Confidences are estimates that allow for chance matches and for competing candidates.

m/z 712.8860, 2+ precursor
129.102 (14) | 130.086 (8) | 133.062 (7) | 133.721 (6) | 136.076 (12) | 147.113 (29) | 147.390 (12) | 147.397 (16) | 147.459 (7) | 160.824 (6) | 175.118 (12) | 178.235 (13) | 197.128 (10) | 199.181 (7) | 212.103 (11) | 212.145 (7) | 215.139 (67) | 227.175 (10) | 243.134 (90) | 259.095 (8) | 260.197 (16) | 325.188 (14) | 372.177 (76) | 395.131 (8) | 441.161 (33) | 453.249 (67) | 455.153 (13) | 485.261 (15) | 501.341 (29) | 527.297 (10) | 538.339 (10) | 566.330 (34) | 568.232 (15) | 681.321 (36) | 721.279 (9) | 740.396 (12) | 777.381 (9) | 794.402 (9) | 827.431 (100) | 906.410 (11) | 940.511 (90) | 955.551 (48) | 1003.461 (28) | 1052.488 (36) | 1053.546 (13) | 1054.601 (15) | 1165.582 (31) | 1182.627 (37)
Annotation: y1 +K at 147.113; y2 +I at 260.197; y6 at 740.396; y7 +S at 827.431; y8 +I at 940.511; y9(2+) +L at 527.297; y10 +E at 1182.627; b2 +LE at 243.134; b3 +E at 372.177; b4 +L at 485.261; b9 at 1052.488; b10 +I at 1165.582; y1-18 at 129.102; y1-17 at 130.086; a2 at 215.139; internal-LI-28 at 199.181; internal-LI at 227.175; internal-SHDD at 455.153
Top candidate: LEELISHDDIIK (confidence 99%)
Mods: none | Molecular formula: C63H105N15O22 | Error: +1.1 ppm | Intensity explained: 56% | Bond coverage: 8 of 11 | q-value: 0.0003 | Observed mass: 1423.757 Da

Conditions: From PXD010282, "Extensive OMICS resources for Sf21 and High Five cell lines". Species in the dataset: Spodoptera frugiperda and Trichoplusia ni. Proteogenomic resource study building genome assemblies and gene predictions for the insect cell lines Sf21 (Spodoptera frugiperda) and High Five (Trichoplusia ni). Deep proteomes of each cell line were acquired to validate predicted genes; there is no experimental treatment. Sample details: strain: High Five; material: cells; extract: tryptic peptides, high pH reversed-phase prefractionated; method: MaxQuant Andromeda peak list, HCD FTMS. Proteolytic enzyme: trypsin. Multiply charged fragments may be listed at their singly charged m/z, since the data were charge-deconvoluted.